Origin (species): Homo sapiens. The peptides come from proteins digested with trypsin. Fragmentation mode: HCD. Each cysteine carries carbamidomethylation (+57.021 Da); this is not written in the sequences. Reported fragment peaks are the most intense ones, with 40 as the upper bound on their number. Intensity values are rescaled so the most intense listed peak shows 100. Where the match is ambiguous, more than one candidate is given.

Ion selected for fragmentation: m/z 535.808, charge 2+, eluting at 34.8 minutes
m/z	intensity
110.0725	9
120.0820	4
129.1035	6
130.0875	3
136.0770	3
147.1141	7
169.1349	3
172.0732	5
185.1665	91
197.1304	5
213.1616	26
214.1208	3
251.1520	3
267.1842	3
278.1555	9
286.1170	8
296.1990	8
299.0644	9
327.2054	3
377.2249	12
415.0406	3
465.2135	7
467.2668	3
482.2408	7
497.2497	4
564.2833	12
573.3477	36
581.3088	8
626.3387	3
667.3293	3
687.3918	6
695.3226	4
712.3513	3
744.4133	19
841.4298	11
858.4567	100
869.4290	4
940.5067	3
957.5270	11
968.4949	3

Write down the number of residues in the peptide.
The peptide has 10 residues.

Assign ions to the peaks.
147.1141 y(1), 278.1555 y(2), 377.2249 y(3), 573.3477 y(5), 687.3918 y(6), 744.4133 y(7), 858.4567 y(8), 957.5270 y(9), 213.1616 b(2), 327.2054 b(3), 129.1035 y(1)-H2O, 130.0875 y(1)-NH3, 841.4298 y(8)-NH3, 940.5067 y(9)-NH3, 185.1665 a(2), 169.1349 int. PV-CO, 172.0732 int. NG, 197.1304 int. PV, 214.1208 int. VN, 286.1170 int. NGN, 296.1990 int. PVV

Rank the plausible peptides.
LVNGNPVVMK
Confidence: 99%

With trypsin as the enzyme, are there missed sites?
Missed sites: 0.

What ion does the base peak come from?
The ion at m/z 858.4567 is y(8), corresponding to the last 8 residues (NGNPVVMK), charge 1+.

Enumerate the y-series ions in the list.
y1, y2, y3, y5, y6, y7, y8 and y9.

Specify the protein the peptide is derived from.
Tubulin monoglycylase TTLL3 (TTLL3, Q9Y4R7), residues 305 to 314.